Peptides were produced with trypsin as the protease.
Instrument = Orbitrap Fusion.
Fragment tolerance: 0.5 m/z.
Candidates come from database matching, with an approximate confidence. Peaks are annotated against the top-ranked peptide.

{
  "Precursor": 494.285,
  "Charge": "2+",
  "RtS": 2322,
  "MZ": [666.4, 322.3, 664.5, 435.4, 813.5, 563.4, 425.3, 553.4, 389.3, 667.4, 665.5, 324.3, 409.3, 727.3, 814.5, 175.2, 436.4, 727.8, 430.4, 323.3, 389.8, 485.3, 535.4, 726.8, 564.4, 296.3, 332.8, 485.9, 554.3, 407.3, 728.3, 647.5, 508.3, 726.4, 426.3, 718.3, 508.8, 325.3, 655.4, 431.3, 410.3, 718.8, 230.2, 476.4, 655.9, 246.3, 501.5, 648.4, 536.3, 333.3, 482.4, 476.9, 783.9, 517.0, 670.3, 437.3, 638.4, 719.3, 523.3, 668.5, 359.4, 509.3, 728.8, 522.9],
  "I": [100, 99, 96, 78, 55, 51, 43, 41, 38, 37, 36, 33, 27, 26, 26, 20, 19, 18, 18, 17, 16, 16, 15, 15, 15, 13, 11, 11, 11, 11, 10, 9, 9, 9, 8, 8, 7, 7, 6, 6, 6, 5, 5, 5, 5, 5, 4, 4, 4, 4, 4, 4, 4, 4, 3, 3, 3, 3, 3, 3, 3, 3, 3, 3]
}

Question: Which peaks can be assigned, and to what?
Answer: {"y1": 175.2, "a3": 296.3, "y2": 322.3, "b3": 324.3, "y5^2": 332.8, "y6^2": 389.3, "b4-H2O": 407.3, "b4": 425.3, "b4 isotope": 426.3, "y3": 435.4, "y3 isotope": 436.4, "parent-H2O^2": 485.3, "b5-H2O": 535.4, "b5": 553.4, "b5 isotope": 554.3, "y4": 563.4, "y4 isotope": 564.4, "a6": 638.4, "y5": 664.5, "y5 isotope": 665.5, "b6": 666.4, "b6 isotope": 667.4, "b7": 813.5, "b7 isotope": 814.5}

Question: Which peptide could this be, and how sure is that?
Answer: [-17.0265]-QVITQLFR [confident]

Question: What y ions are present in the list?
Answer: y1, y2, y3, y4, y5 and y6.